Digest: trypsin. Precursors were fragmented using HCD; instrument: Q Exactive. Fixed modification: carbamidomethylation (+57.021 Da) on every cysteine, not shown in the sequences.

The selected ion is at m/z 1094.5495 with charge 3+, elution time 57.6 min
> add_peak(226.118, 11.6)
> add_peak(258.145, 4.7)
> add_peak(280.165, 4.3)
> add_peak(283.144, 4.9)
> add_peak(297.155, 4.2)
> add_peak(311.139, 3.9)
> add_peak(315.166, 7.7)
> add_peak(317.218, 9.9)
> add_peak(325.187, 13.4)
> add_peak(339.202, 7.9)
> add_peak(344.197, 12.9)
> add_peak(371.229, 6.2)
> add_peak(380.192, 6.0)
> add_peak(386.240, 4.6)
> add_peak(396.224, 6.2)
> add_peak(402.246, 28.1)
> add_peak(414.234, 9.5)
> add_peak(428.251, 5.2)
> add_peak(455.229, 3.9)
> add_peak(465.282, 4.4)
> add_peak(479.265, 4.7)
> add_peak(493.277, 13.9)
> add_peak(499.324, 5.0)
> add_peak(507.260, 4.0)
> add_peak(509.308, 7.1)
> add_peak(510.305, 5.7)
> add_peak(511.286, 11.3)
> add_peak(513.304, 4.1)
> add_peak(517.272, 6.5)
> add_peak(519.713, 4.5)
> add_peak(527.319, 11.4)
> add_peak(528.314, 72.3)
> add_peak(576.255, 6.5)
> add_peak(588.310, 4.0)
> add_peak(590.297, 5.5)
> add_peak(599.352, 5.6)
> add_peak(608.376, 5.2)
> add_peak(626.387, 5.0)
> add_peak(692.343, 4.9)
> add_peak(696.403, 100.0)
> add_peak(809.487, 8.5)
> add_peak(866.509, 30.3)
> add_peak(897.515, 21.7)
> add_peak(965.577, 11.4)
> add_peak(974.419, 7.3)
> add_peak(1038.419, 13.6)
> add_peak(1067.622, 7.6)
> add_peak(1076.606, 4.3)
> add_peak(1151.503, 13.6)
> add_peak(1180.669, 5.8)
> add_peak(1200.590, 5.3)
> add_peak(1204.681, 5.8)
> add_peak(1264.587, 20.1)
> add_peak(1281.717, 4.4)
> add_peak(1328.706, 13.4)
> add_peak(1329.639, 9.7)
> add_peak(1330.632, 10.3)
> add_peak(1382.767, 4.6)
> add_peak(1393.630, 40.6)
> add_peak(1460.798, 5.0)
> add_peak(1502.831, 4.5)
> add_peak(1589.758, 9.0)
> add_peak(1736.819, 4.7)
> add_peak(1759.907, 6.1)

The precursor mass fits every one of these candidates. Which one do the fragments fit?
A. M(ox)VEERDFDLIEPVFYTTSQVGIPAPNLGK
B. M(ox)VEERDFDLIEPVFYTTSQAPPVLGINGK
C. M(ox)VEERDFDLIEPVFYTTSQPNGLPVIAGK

It is A, M(ox)VEERDFDLIEPVFYTTSQVGIPAPNLGK.

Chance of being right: 99%
Ion assignments:
* 283.14 = internal FY-CO
* 297.16 = internal SQV-H2O
* 311.14 = internal FY
* 315.17 = internal SQV
* 317.22 = y3+
* 325.19 = internal PNL
* 339.20 = internal GIPA
* 344.20 = internal PVF
* 380.19 = internal PAPN
* 396.22 = internal APNL
* 414.23 = y4-NH3+
* 493.28 = internal PAPNL
* 507.26 = internal PVFY
* 511.29 = y5-NH3+
* 519.71 = b8++
* 528.31 = y5+
* 576.26 = b9++
* 599.35 = y6+
* 696.40 = y7+
* 809.49 = y8+
* 866.51 = y9+
* 965.58 = y10+
* 974.42 = b8-CH4SO+
* 1038.42 = b8+
* 1076.61 = y11-NH3+
* 1151.50 = b9+
* 1180.67 = y12+
* 1200.59 = b10-CH4SO+
* 1264.59 = b10+
* 1281.72 = y13+
* 1329.64 = b11-CH4SO+
* 1330.63 = b11-CH4SO+ isotope
* 1382.77 = y14+
* 1393.63 = b11+
* 1589.76 = b13+
* 1736.82 = b14+
Probably co-isolated: IVTGVGVPQITAISDAAEVANAHGIPVIADGGIR (3+), giving b4+ 371.23, y4+ 402.25, y5+ 517.27, b6+ 527.32, y6+ 588.31, b7+ 626.39, y9+ 897.52, y11+ 1067.62, y12+ 1204.68, y15+ 1460.80